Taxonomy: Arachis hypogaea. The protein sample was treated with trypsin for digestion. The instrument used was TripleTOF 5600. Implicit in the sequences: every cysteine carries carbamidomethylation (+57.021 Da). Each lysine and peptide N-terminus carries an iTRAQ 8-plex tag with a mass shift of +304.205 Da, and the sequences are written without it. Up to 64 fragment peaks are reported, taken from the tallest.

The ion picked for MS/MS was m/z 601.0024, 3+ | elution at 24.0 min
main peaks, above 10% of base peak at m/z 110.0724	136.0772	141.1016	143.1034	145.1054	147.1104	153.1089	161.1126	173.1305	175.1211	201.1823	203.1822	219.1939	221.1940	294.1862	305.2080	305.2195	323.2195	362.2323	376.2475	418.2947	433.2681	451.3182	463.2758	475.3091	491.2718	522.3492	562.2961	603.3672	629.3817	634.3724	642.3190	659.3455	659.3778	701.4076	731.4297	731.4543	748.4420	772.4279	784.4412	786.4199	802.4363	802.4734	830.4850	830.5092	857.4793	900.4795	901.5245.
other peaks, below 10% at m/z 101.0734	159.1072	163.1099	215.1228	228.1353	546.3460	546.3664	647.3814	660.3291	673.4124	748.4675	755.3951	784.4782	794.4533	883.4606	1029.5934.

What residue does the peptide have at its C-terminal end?
Arginine [R].

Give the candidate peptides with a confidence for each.
GEPLTVQLPGTQTR
Conf.: confident, 99%
Also possible: n/a

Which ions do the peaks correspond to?
659.35	y6
491.27	b2
784.44	b5-H2O
701.41	b4
362.23	b1
562.30	y5
772.43	y7
802.47	b5
175.12	y1
900.48	y8
642.32	y6-NH3
463.28	a2
901.52	b6
1029.59	b7
673.41	a4
755.40	y7-NH3
883.46	y8-NH3

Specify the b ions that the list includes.
b1, b2, b4, b5, b6 and b7.

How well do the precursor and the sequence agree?
Theory gives m/z 601.0089; the error is then -10.8 ppm.